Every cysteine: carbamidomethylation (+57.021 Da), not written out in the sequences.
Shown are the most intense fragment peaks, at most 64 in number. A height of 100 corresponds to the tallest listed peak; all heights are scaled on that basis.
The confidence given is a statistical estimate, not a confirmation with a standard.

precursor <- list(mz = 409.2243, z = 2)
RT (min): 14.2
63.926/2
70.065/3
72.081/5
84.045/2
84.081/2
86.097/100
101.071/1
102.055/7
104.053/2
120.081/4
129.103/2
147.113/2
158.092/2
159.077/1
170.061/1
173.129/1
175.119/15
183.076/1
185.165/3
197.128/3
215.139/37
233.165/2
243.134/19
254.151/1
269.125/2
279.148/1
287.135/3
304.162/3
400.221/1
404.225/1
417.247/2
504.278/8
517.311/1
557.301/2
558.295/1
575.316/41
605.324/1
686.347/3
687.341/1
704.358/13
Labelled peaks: 175.119 y1 | 304.162 y2 | 417.247 y3 | 504.278 y4 | 575.316 y5 | 704.358 y6 | 243.134 b2 | 158.092 y1-NH3 | 287.135 y2-NH3 | 557.301 y5-H2O | 558.295 y5-NH3 | 686.347 y6-H2O | 215.139 a2 | 400.221 precursor-H2O^2 | 159.077 internal AS | 84.045 immonium E-H2O | 86.097 immonium L/I | 102.055 immonium E
Rank 1: LEASIER
Estimated confidence: near certain
Competing matches: none
Molecular formula: C34H60N10O13
Monoisotopic mass: 816.4341 Da
Error: -0.1 ppm
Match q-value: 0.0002
Species: Mus musculus
Order not fixed by the main ion series: none

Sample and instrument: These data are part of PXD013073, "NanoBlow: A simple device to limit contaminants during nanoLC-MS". The sample analysed here came from Mus musculus. Sample details: material: brain tryptic digest; dose: 500 ng peptide injected. The protein sample was treated with trypsin for digestion. MS instrument: Q Exactive | fragmentation: HCD.